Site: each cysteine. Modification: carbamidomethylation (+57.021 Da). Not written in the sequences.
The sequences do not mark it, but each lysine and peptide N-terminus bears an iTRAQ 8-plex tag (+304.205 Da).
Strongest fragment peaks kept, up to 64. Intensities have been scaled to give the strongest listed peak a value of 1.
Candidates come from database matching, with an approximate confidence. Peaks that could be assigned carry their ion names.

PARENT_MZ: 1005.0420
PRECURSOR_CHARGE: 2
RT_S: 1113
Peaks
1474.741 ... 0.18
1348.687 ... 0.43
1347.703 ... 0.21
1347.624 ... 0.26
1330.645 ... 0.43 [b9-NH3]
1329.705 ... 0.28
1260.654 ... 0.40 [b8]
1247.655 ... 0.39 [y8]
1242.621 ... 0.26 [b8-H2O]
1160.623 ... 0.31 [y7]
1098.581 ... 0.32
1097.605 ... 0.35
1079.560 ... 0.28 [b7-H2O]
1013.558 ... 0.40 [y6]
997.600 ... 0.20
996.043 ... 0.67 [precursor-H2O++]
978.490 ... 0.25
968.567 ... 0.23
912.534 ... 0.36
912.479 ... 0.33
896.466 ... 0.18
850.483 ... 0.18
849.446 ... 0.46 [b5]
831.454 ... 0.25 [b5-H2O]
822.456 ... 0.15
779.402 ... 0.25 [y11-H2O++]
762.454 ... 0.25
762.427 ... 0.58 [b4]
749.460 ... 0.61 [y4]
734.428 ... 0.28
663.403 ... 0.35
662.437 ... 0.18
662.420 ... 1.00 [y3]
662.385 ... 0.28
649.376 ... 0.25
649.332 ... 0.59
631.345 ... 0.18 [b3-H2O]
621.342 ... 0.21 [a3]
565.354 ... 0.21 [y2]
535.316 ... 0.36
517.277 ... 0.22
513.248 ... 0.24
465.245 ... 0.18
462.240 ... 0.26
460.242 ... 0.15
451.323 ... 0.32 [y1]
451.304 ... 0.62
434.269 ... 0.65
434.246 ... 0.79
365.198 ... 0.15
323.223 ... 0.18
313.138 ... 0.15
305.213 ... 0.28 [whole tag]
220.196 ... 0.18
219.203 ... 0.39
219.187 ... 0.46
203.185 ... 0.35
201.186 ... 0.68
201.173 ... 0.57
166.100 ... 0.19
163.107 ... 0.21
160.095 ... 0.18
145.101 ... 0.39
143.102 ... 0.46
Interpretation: ETNLSFTYSPNK - 99%
Modifications: only the fixed ones
Molecular formula: C76[13C]14H141N21[15N]2O28
Theoretical neutral mass: 2008.0727 Da
Share of listed intensity explained: 35%
Bond coverage: 7 of 11
Source protein: Alpha/beta hydrolase fold-3 domain-containing protein (Ahy_A10g049904, A0A0A7E0N9)
Residues: 28-39
Taxon: Arachis hypogaea
Observed mass: 2008.069 Da
Residues the ladder does not order: E1-L4, T7-Y8

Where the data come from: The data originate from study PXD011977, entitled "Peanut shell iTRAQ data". Species sampled: Arachis hypogaea. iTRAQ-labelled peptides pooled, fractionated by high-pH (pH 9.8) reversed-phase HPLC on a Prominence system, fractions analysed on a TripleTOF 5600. The sample: run type: fraction series; material: shell; extract: high-pH reversed-phase peptide fraction; itraq channels: mixed treatment conditions. Protein cleavage by trypsin. Spectrometer: TripleTOF 5600.